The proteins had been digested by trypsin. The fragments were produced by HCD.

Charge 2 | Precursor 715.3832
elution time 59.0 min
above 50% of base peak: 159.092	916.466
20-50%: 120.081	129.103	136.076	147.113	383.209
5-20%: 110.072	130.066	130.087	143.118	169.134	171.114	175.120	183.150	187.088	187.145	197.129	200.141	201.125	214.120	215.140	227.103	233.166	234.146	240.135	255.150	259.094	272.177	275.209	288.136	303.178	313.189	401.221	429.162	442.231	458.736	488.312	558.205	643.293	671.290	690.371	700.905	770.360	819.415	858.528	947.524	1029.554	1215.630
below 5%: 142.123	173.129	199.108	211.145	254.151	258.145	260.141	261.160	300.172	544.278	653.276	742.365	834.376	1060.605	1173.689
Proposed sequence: LTWLPESDELVK
Confidence: high, 99%
Lower-ranked matches: none in contention
Calculated mass: 1428.7500 Da
Precursor mass error: +1.3 ppm
Intensity explained: 61%
Backbone bonds with an ion: 7 of 11
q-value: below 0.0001
Neutral mass: 1428.752 Da
Interpreted peaks:
129.103 y1-H2O
130.087 y1-NH3
147.113 y1
159.092 Imm-W
183.150 int(LP-CO)
187.145 a2
197.129 b2-H2O
199.108 int(PE-CO)
211.145 int(LP)
215.140 b2
227.103 int(PE)
260.141 int(TW-CO)
272.177 int(WL-CO)
288.136 int(TW)
300.172 int(WL)
383.209 b3-H2O
401.221 b3
429.162 int(PESD)
458.736 y8 2+
488.312 y4
558.205 int(PESDE)
671.290 int(PESDEL)
690.371 y6
819.415 y7
916.466 y8
1029.554 y9
1215.630 y10